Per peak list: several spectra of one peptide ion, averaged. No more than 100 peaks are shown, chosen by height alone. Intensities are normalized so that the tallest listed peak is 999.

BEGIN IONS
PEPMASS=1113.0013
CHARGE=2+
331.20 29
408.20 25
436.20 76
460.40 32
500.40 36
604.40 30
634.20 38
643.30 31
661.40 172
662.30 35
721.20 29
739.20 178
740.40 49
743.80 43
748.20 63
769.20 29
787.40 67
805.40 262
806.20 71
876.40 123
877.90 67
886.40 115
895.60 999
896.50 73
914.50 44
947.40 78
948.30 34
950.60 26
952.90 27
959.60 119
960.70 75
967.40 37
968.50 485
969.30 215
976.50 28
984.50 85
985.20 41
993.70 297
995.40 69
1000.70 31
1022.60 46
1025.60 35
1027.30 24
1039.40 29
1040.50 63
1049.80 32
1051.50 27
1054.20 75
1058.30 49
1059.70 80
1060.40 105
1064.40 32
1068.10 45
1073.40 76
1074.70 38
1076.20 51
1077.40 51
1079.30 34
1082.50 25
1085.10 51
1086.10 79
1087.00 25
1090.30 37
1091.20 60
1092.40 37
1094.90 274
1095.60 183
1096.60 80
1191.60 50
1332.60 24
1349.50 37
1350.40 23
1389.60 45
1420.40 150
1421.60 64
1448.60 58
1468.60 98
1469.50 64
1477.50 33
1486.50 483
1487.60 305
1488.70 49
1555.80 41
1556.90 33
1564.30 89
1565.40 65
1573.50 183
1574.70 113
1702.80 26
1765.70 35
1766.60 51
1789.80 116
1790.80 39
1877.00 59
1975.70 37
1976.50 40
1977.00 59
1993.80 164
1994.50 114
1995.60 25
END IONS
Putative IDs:
  Q[-17.0265]QPVSESPPTDEAAGSGGSEVGR	99%
Molecular formula: C90H141N27O39
Share of listed intensity explained: 55%
Organism: Rattus norvegicus
Annotation:
- y_3, 331.20
- a_4, 408.20
- b_4, 436.20
- y_6, 604.40
- b_6-18, 634.20
- y_7-18, 643.30
- y_7, 661.40
- y_7 isotope, 662.30
- b_7-18, 721.20
- b_7, 739.20
- y_16^2+, 743.80
- y_8, 748.20
- y_9, 805.40
- y_10, 876.40
- y_19-18^2+, 886.40
- y_19^2+, 895.60
- y_11, 947.40
- y_11 isotope, 948.30
- y_21-18^2+, 984.50
- y_21^2+, 993.70
- b_13-17, 1332.60
- b_13, 1349.50
- b_13 isotope, 1350.40
- y_15, 1389.60
- b_14, 1420.40
- b_14 isotope, 1421.60
- y_16-18, 1468.60
- b_15, 1477.50
- y_16, 1486.50
- y_16 isotope, 1487.60
- b_16, 1564.30
- b_16 isotope, 1565.40
- y_17, 1573.50
- y_17 isotope, 1574.70
- y_18, 1702.80
- b_19, 1765.70
- y_19, 1789.80
- y_19 isotope, 1790.80
- b_21-18, 1975.70
- b_21-18 isotope, 1976.50
- b_21, 1993.80

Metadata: Taxonomy: Rattus norvegicus. Peptide fragmentation: CID. The fragment scans are low resolution (about ±0.5 m/z).